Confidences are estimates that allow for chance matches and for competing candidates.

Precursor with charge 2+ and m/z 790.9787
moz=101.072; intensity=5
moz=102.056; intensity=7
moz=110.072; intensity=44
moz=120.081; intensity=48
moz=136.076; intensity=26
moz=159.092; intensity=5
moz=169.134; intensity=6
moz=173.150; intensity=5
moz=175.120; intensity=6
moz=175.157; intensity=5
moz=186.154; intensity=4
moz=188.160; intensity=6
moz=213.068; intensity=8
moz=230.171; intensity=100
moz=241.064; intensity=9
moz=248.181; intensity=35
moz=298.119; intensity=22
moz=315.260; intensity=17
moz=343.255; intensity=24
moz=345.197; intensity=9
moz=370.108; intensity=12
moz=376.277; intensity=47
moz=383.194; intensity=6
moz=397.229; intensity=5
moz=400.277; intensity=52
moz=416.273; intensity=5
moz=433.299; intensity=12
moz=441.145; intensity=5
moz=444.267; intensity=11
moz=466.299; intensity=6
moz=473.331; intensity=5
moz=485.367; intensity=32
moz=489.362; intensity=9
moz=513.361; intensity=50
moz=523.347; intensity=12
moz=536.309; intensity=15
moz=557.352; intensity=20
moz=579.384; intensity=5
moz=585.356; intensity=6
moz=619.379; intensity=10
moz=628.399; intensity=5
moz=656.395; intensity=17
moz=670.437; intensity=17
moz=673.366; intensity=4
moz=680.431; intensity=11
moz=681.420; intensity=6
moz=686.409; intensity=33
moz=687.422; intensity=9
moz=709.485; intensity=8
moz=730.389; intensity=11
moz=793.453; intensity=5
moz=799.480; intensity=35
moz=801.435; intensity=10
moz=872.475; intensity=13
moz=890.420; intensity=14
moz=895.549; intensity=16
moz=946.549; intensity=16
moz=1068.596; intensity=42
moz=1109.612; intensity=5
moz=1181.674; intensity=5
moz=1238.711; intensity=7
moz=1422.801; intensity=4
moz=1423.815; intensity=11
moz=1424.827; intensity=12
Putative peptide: [TMT6plex]-LGLPVADYFK[TMT6plex]
Match confidence: 99%
Calculated mass: 1579.9380 Da
Mass error: +3.1 ppm
Matched intensity: 53%
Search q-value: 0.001
From protein: ERI1 exoribonuclease 3 (ERI3, O43414)
Specificity: one end was not made by the enzyme
Fragment annotation: 120.081 -> immonium F | 136.076 -> immonium Y | 230.171 -> intact tag | 315.260 -> a1 | 343.255 -> b1 | 376.277 -> y1 | 383.194 -> internal PVAD | 400.277 -> b2 | 485.367 -> a3 | 513.361 -> b3 | 523.347 -> y2 | 686.409 -> y3 | 709.485 -> b5 | 801.435 -> y4 | 872.475 -> y5 | 895.549 -> b7 | 1068.596 -> y7 | 1181.674 -> y8 | 1238.711 -> y9

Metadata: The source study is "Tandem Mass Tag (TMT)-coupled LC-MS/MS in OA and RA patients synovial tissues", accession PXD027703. Organism(s): Homo sapiens. Quantitative proteomics comparing synovial tissue from rheumatoid arthritis and osteoarthritis patients undergoing joint replacement. Patient samples were pooled into three groups per disease, TMT-labelled, combined into one multiplex and fractionated by high pH reversed phase; each run is one fraction of the mixed sample. Sample details: run type: fraction series; material: synovial tissue; mixed groups: rheumatoid arthritis pools and osteoarthritis pools; extract: high pH reversed-phase peptide fraction. Peptides were generated by digestion with trypsin. For these measurements the instrument was Q Exactive and fragmentation was done by HCD.